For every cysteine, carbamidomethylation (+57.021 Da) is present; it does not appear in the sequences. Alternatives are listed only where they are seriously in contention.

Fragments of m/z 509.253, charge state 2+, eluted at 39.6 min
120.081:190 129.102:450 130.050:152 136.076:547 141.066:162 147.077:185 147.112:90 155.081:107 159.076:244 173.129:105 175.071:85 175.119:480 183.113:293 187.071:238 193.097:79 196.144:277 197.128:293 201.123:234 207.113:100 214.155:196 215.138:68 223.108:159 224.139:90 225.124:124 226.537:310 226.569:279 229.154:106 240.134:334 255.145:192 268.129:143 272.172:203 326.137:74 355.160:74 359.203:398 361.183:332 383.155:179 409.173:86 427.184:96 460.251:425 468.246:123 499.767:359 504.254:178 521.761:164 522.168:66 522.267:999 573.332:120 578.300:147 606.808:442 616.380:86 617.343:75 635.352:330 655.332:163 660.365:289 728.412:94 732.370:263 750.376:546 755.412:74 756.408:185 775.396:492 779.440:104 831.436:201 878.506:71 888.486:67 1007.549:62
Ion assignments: immonium Y at 136.076; a2 at 159.076; y1 at 175.119; b2 at 187.071; y2-NH3 at 255.145; b3-H2O at 268.129; y2 at 272.172; int. EVD[Dehydrated] at 326.137; a4 at 355.160; y3 at 359.203; b4 at 383.155; y4-H2O at 504.254; y4 at 522.267; y5-H2O at 617.343; y5 at 635.352; y6 at 732.370; y7 at 831.436
Proposed peptides:
#1 GEVD[Dehydrated]IYSPR, 45%

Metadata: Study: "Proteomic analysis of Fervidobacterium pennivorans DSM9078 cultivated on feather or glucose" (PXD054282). Origin (species): Fervidobacterium pennivorans DSM 9078. Conditions of this sample: strain: DSM 9078; genome: CP003260. The digesting enzyme was trypsin. The instrument in this experiment was Orbitrap Exploris 480.